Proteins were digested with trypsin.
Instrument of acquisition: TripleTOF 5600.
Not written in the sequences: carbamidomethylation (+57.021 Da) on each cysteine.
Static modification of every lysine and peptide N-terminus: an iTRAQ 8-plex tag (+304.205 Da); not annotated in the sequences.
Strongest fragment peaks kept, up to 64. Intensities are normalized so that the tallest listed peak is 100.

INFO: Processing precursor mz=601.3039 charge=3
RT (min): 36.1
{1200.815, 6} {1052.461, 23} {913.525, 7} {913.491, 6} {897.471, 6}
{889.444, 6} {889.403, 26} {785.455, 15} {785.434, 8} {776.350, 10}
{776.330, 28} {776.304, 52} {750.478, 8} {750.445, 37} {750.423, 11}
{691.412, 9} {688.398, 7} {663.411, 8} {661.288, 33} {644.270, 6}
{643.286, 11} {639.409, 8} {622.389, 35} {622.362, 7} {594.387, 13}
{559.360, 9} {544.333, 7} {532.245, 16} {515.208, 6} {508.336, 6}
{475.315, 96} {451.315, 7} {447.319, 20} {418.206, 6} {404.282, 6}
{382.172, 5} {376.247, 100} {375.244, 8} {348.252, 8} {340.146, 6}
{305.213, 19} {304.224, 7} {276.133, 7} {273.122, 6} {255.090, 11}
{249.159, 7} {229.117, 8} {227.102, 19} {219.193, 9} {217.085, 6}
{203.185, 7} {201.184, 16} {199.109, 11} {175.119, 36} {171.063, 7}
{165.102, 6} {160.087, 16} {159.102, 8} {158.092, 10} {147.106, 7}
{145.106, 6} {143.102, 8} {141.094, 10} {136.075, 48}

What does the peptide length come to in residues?
Residues: 12.

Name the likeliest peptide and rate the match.
AVFQYIDENQDR (confidence 99%)

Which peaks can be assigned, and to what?
136.075 Imm-Y, 158.092 y1-NH3, 175.119 y1, 229.117 int(ID), 273.122 y2-NH3, 276.133 int(FQ), 305.213 tag ion, 348.252 a1, 376.247 b1, 418.206 y3, 447.319 a2, 475.315 b2, 532.245 y4, 594.387 a3, 622.389 b3, 643.286 y5-H2O, 644.270 y5-NH3, 661.288 y5, 750.445 b4, 776.330 y6, 889.403 y7, 913.525 b5, 1052.461 y8

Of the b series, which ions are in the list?
b1, b2, b3, b4 and b5.

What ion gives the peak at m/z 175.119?
The ion y1 accounts for m/z 175.119: the last residue (R), charge 1+.